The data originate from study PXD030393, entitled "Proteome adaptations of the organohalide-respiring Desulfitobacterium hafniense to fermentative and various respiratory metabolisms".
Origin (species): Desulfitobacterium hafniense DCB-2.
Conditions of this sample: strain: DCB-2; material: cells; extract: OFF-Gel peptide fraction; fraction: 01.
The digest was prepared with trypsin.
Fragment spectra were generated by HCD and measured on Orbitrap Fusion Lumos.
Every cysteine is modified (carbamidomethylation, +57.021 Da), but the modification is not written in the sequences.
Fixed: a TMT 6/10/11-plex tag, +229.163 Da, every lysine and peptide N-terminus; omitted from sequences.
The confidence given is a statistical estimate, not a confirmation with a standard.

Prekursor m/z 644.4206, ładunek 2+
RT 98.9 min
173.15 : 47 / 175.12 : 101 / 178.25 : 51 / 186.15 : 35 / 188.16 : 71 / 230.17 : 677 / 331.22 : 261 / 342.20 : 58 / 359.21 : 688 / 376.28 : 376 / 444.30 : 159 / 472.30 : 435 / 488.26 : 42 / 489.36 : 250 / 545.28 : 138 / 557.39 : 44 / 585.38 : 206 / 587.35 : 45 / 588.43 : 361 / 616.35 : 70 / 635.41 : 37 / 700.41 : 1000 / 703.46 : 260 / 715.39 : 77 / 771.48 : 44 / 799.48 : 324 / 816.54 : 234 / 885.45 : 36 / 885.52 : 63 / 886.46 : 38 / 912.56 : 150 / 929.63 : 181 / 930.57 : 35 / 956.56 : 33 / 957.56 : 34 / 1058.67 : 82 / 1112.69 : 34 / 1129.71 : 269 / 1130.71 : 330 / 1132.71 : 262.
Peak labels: b4 700.41; b1 359.21; whole tag 230.17; b2 472.30; y1 376.28; y3 588.43; b5 799.48; a1 331.22; y4 703.46; y2 489.36; y5 816.54; b3 585.38; y6 929.63; a2 444.30; b6 912.56; internal IID 342.20; a3 557.39; a5 771.48; prec-H2O(2+) 635.41
Match: EIIDVLK, 99%
Theoretical neutral mass: 1286.8215 Da
Matched intensity: 75%
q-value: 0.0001
Protein's organism: Desulfitobacterium hafniense
Residues the ladder does not order: none